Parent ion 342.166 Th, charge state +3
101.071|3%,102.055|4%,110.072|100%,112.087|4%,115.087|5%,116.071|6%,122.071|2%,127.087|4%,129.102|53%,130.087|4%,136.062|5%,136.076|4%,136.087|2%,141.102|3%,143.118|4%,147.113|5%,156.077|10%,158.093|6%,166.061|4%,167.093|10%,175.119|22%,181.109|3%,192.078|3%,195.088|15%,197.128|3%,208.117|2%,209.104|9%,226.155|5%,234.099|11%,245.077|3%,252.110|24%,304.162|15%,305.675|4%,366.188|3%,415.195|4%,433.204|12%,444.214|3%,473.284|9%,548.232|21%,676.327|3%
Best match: HGGPKDEER (prob. 99%)
Modifications: none
Elemental formula: C41H65N15O16
Theoretical neutral mass: 1023.4734 Da
Share of listed intensity explained: 64%
Protein match: Superoxide dismutase [Cu-Zn] (SOD1, P00441)
Neutral mass: 1023.476 Da
Stretches of unproven order: none
Peak annotations: 102.055 E immonium, 110.072 H immonium, 112.087 R-NH3 immonium, 158.093 y1-NH3, 167.093 a2, 175.119 y1, 195.088 b2, 226.155 int. PK, 234.099 b3-H2O, 245.077 int. DE, 252.110 b3, 304.162 y2, 415.195 y3-H2O, 433.204 y3, 444.214 y8 2+, 548.232 y4, 676.327 y5

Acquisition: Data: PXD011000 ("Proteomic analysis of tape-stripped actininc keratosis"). The biological source of the sample is Homo sapiens. Experimental condition: material: skin stratum corneum (tape strip); clinical group: actinic keratosis lesion. The peptides result from digestion with trypsin. Note that the data were acquired on Q Exactive with HCD fragmentation.